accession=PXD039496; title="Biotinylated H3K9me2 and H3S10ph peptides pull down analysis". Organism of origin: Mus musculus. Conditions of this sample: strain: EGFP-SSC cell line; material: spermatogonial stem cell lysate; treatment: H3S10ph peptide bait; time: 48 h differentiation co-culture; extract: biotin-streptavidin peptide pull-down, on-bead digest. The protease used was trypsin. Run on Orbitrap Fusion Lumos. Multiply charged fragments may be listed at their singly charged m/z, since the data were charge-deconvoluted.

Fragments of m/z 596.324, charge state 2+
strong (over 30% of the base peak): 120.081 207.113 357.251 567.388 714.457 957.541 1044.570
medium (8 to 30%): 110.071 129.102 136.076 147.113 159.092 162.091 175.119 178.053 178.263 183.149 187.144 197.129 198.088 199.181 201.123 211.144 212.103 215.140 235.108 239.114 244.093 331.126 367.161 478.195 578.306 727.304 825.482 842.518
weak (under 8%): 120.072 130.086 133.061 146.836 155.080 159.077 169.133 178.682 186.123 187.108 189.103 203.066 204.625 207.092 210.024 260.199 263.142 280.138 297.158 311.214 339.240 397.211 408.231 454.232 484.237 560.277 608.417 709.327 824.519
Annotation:
m/z 120.081: F immonium
m/z 129.102: y1-H2O
m/z 130.086: y1-NH3
m/z 147.113: y1
m/z 183.149: internal-PL-CO
m/z 203.066: internal-SD
m/z 207.113: a2
m/z 211.144: internal-PL
m/z 235.108: b2
m/z 244.093: internal-DQ
m/z 260.199: y2
m/z 331.126: internal-SDQ
m/z 339.240: y3-H2O
m/z 357.251: y3
m/z 478.195: b4
m/z 567.388: y5
m/z 714.457: y6
m/z 825.482: y7-NH3
m/z 842.518: y7
m/z 957.541: y8
m/z 1044.570: y9
Match: FSDQFPLPLK
Conf.: 99%
Theoretical neutral mass: 1190.6336 Da
Bond coverage: 8 of 9
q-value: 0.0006
Source protein: Transportin-1 (Tnpo1, Q8BFY9)
Position in protein: 880-889
Taxon: Mus musculus
Order not shown by the fragments: P6-L7